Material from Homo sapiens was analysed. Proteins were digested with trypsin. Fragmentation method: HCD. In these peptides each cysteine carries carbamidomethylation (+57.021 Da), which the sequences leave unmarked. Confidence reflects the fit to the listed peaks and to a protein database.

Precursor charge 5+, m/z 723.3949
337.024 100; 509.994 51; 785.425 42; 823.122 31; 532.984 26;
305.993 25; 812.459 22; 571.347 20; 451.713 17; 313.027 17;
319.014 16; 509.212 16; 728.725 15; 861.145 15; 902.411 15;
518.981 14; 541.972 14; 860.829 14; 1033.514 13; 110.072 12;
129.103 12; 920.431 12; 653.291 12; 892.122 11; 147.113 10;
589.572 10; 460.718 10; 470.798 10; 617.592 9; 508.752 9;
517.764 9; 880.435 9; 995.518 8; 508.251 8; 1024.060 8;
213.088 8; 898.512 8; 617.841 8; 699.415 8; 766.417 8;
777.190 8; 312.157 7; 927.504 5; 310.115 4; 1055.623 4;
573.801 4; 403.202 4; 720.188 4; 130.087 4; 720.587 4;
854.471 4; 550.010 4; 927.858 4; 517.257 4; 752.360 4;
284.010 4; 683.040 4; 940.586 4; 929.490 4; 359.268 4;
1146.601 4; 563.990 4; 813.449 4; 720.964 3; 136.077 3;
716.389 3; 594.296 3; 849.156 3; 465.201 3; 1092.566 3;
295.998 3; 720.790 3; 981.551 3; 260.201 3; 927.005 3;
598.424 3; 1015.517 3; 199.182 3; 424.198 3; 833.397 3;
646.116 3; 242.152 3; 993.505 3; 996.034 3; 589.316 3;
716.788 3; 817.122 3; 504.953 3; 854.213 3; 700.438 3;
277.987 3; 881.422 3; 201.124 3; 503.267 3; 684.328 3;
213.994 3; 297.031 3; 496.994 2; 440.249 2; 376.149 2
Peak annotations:
147.113  y1+ +K
260.201  y2+ +I
359.268  y3+ +V
571.347  y5+ +PD
940.586  y8+ +LQK
470.798  y8++
1055.623  y9+ +D
699.415  y12++ +TQL
812.459  y14++ +PE
541.972  y14+++
1024.060  y18++
683.040  y18+++
1092.566  y19++ +H
728.725  y19+++
766.417  y20+++ +I
785.425  y21+++ +G
823.122  y22+++ +L
860.829  y23+++ +L
898.512  y24+++ +L
927.504  y25+++ +S
509.212  b5+
833.397  b8+ +PNL
920.431  b9+ +S
460.718  b9++
1033.514  b10+ +L
517.257  b10++
1146.601  b11+ +L
573.801  b11++
927.005  b18++
995.518  b19++ +H
929.490  b26+++
129.103  y1-H2O+
130.087  y1-NH3+
1015.517  y18-NH3++
902.411  b9-H2O+
451.713  b9-H2O++
508.251  b10-H2O++
508.752  b10-NH3++
201.124  int LS
213.088  int DP
242.152  int QL
310.115  int GHD
312.157  int PDV
424.198  int HSAQ
684.328  int PETQLD
110.072  imm(H)
Putative peptide: AQGHDPNLSLLLGIHSAQHPETQLDLQKPDVIK (0.99)
Modifications: none
Formula: C159H258N46O50
Monoisotopic mass: 3611.9060 Da
Mass error: +8.9 ppm
Matched intensity: 48%
Backbone bonds with an ion: 19 of 32
Protein match: Centrosomal protein of 85 kDa (CEP85, Q6P2H3)
Order taken from the database: A1-D5, P6-L8, S16-Q18, P20-E21, T22-L24, Q27-K28, P29-D30